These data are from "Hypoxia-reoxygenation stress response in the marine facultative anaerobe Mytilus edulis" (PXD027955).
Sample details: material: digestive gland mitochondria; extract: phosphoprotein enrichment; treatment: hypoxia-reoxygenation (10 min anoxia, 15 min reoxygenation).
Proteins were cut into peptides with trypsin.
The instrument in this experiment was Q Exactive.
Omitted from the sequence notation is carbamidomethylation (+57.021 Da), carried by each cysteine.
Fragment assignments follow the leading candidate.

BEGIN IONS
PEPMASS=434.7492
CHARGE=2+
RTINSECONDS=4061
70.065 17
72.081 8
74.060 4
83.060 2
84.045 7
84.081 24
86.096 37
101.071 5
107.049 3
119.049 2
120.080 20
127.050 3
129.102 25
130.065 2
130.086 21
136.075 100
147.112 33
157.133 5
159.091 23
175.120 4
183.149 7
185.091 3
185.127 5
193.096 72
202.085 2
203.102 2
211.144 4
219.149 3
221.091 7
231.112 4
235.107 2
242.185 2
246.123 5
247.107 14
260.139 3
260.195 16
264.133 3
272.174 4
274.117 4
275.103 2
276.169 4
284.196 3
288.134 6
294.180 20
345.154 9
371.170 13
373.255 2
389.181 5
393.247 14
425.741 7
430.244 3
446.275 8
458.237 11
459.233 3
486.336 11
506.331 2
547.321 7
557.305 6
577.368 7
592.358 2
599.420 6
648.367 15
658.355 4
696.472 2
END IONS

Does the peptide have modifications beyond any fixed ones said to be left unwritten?
Modifications to report: none.

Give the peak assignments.
72.081 is Imm-V; 84.045 is Imm-Q-17; 84.081 is Imm-K-17; 86.096 is Imm-L/I; 101.071 is a1; 120.080 is Imm-F; 129.102 is y1-18; 130.086 is y1-17; 136.075 is Imm-Y; 147.112 is y1; 157.133 is int. AI-28; 185.127 is int. AI; 235.107 is int. YA; 264.133 is a2; 274.117 is b2-18; 275.103 is b2-17; 276.169 is y2-18; 284.196 is int. AIV; 294.180 is y2; 345.154 is b3-18; 393.247 is y3; 425.741 is prec-18^2; 458.237 is b4-18; 506.331 is y4; 557.305 is b5-18; 577.368 is y5

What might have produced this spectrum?
QYAIVFK [very high]
Probable co-eluting peptide: GDPLLVVR (2+), giving 175.120 is y1; 373.255 is y3; 486.336 is y4; 599.420 is y5; 696.472 is y6